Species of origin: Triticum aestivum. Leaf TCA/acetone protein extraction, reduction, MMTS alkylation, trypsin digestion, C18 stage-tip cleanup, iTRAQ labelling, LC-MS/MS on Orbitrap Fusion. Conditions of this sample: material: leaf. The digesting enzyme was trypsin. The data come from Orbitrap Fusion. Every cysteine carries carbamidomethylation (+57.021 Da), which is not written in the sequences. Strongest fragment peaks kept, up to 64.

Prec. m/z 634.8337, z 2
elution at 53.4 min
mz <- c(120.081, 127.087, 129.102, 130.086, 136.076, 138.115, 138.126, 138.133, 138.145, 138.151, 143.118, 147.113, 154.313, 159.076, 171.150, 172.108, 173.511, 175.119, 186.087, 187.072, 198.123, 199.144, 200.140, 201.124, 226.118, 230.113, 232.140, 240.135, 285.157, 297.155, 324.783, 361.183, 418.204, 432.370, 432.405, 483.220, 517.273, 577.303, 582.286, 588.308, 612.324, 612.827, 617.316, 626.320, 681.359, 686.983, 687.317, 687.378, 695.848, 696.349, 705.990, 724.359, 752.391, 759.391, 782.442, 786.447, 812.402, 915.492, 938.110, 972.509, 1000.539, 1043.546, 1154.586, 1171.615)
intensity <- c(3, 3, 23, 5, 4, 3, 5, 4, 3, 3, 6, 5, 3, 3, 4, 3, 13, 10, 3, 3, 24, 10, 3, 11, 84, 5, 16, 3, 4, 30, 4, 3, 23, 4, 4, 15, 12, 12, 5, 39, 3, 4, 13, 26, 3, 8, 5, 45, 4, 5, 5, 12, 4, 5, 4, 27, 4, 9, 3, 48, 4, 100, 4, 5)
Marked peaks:
175.119 → y1 +R
232.140 → y2 +G
361.183 → y3 +E
418.204 → y4 +G
517.273 → y5 +V
588.308 → y6 +A
687.378 → y7 +V
786.447 → y8 +V
915.492 → y9 +E
972.509 → y10 +G
1043.546 → y11 +A
1171.615 → y12 +Q
226.118 → b2 +PQ
297.155 → b3 +A
483.220 → b5 +GE
582.286 → b6 +V
681.359 → b7 +V
752.391 → b8 +A
1154.586 → y12-17
577.303 → y12-18^2
198.123 → a2
626.320 → prec-17^2
159.076 → GE-28 internal
171.150 → VV-28 internal
187.072 → GE internal
199.144 → VV internal
Putative peptide: PQAGEVVAVGEGR
Assignment confidence: confident
PTMs: none | Precursor error: +0.6 ppm | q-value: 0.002 | Neutral mass: 1267.653 Da | Residues whose order the peaks leave open: none